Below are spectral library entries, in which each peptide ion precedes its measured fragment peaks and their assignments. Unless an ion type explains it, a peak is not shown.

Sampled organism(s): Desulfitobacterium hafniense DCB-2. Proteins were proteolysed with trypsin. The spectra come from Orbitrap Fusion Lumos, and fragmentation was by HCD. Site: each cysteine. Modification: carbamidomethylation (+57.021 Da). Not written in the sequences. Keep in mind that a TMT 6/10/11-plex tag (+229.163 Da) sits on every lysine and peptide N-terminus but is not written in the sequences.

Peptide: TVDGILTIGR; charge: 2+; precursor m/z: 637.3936
158.09 | 6 = y1-NH3
175.12 | 16 = y1
215.12 | 5 = y2-NH3
230.17 | 100 = whole tag
232.14 | 2 = y2
272.13 | 2 = internal VDG
303.23 | 5 = a1
328.20 | 5 = y3-NH3
331.22 | 11 = b1
345.23 | 3 = y3
385.21 | 2 = internal VDGI
385.25 | 2 = internal GILT
430.29 | 5 = b2
446.28 | 4 = y4
545.32 | 18 = b3
559.36 | 3 = y5
602.34 | 21 = b4
628.39 | 5 = prec-H2O 2+
687.43 | 11 = a5
715.43 | 24 = b5
729.47 | 40 = y7
800.51 | 2 = a6
828.51 | 14 = b6
844.50 | 8 = y8
901.56 | 2 = a7
911.55 | 10 = b7-H2O
929.56 | 7 = b7
943.56 | 7 = y9
Estimated confidence: 0.99

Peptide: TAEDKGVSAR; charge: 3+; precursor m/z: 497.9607
112.09 | 8 = immonium R-NH3
157.11 | 4 = y1-H2O
158.09 | 34 = y1-NH3
175.12 | 100 = y1
229.13 | 15 = y2-NH3
230.17 | 90 = whole tag
246.16 | 10 = y2
303.23 | 13 = a1
316.17 | 17 = y3-NH3
331.22 | 23 = b1
333.19 | 12 = y3
374.27 | 4 = a2
402.26 | 17 = b2
423.78 | 100 = y6 2+
432.26 | 5 = y4
481.29 | 22 = y7 2+
489.28 | 19 = y5
491.96 | 13 = prec-H2O 3+
502.30 | 20 = b5 2+
514.36 | 4 = internal KGV
521.81 | 4 = b6-H2O 2+
530.32 | 4 = internal DKG
530.81 | 70 = b6 2+
545.81 | 9 = y8 2+
580.35 | 35 = b7 2+
581.33 | 26 = y9 2+
601.40 | 5 = internal KGVS
614.86 | 16 = b8-H2O 2+
623.86 | 34 = b8 2+
624.37 | 35 = b8 2+ 13C
646.33 | 67 = b4
Estimated confidence: 0.99

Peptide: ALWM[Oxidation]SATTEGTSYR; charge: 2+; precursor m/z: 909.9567
112.09 | 3 = immonium R-NH3
136.08 | 12 = immonium Y
158.09 | 9 = y1-NH3
159.08 | 3 = internal SA
159.09 | 9 = immonium W
175.12 | 30 = y1
223.11 | 12 = internal SY-CO
230.17 | 84 = whole tag
231.10 | 3 = internal TE
251.10 | 4 = internal SY
273.21 | 48 = a1
288.12 | 3 = internal TEG
300.17 | 3 = internal LW
301.21 | 100 = b1
321.16 | 11 = y2-NH3
338.19 | 8 = y2
386.30 | 29 = a2
408.19 | 8 = y3-NH3
414.30 | 71 = b2
425.22 | 11 = y3
509.24 | 4 = y4-NH3
526.27 | 3 = y4
565.28 | 3 = y5-H2O
566.26 | 5 = y5-NH3
572.38 | 46 = a3
583.29 | 35 = y5
600.38 | 30 = b3
683.41 | 13 = b4-CH4SO
712.33 | 13 = y6
747.41 | 3 = b4
770.45 | 12 = b5-CH4SO
813.38 | 17 = y7
841.48 | 13 = b6-CH4SO
877.96 | 43 = prec-CH4SO 2+
905.48 | 4 = b6
914.43 | 8 = y8
942.53 | 11 = b7-CH4SO
985.47 | 30 = y9
1043.58 | 3 = b8-CH4SO
1054.49 | 6 = y10-H2O
1072.50 | 32 = y10
1155.54 | 40 = y11-CH4SO
1172.62 | 5 = b9-CH4SO
1229.65 | 3 = b10-CH4SO
1341.62 | 29 = y12-CH4SO
1454.70 | 22 = y13-CH4SO
Estimated confidence: 0.99

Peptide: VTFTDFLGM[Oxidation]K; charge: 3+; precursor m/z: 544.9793
120.08 | 47 = immonium F
217.08 | 1 = internal TD
230.16 | 5 = y2-CH4SO 2+
230.17 | 17 = whole tag
258.67 | 8 = y3-CH4SO 2+
262.16 | 1 = y2 2+
290.67 | 2 = y3 2+
301.25 | 6 = a1
329.24 | 11 = b1
376.28 | 22 = y1
412.28 | 2 = b2-H2O
430.29 | 15 = b2
459.32 | 9 = y2-CH4SO
516.34 | 58 = y3-CH4SO
523.32 | 5 = y2
549.36 | 2 = a3
559.35 | 2 = b3-H2O
577.36 | 11 = b3
580.34 | 27 = y3
629.42 | 8 = y4-CH4SO
650.41 | 1 = a4
660.40 | 4 = b4-H2O
678.41 | 6 = b4
693.42 | 3 = y4
775.43 | 4 = b5-H2O
793.44 | 100 = b5
912.51 | 8 = a6
940.51 | 17 = b6
Estimated confidence: 0.99

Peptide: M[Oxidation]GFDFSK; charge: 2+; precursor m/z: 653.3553
120.08 | 2 = immonium F
230.17 | 47 = whole tag
370.23 | 4 = b2-CH4SO
376.28 | 14 = y1
377.21 | 2 = b1
446.29 | 1 = y2-NH3
463.31 | 10 = y2
517.30 | 5 = b3-CH4SO
610.38 | 27 = y3
621.36 | 100 = prec-CH4SO 2+
632.33 | 34 = b4-CH4SO
696.33 | 2 = b4
725.41 | 7 = y4
779.40 | 5 = b5-CH4SO
866.43 | 4 = b6-CH4SO
872.48 | 4 = y5
929.50 | 21 = y6
Estimated confidence: 0.99